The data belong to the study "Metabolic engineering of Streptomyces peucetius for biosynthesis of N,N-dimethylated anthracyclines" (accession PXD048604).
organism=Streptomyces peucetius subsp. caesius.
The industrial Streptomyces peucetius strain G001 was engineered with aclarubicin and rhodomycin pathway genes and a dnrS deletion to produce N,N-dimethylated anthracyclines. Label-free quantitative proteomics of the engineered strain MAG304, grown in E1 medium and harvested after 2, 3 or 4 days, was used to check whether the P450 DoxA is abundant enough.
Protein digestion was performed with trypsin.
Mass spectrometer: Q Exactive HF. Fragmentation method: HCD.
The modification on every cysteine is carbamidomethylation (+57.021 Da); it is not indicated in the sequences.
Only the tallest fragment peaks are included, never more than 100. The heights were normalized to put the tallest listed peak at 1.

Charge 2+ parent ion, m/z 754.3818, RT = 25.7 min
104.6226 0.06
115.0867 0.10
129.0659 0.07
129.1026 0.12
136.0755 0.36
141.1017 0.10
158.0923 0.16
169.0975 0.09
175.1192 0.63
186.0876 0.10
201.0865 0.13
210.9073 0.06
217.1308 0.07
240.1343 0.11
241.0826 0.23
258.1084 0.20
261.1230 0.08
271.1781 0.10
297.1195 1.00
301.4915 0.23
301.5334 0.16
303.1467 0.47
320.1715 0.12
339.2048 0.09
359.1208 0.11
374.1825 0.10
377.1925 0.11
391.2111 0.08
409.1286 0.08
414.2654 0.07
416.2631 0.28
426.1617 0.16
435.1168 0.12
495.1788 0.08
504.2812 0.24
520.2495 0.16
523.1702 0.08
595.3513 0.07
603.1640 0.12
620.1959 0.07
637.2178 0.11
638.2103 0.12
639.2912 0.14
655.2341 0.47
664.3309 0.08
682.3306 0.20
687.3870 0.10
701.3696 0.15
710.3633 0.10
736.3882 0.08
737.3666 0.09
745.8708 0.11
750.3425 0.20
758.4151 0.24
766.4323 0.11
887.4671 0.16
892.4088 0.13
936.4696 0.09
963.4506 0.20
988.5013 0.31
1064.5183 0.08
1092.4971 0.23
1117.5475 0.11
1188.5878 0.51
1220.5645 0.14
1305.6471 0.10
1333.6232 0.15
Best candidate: YRAETEAAAEQLR
Assignment confidence: 0.99
Modified residues: none; Chemical formula: C63H102N20O23; Precursor mass error: +4.2 ppm; Matched intensity: 49%; Cleavages seen: 11 of 12; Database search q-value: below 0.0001; Measured neutral mass: 1506.749 Da; Residues whose order the peaks leave open: Y1-R2
Explained peaks: Imm-Y = 136.08, y(1)-17 = 158.09, y(1) = 175.12, internal AE = 201.09, internal EQ = 258.11, y(2)-17 = 271.18, b(2)-17 = 303.15, b(2) = 320.17, b(3)-17 = 374.18, b(3) = 391.21, y(3) = 416.26, b(4) = 520.25, y(12)-17^2+ = 664.33, y(6) = 687.39, parent-17^2+ = 745.87, b(6) = 750.34, y(7) = 758.42, y(8) = 887.47, b(8) = 892.41, b(9) = 963.45, y(9) = 988.50, b(10) = 1092.50, y(10) = 1117.55, y(11) = 1188.59, b(11) = 1220.56, a(12) = 1305.65, b(12) = 1333.62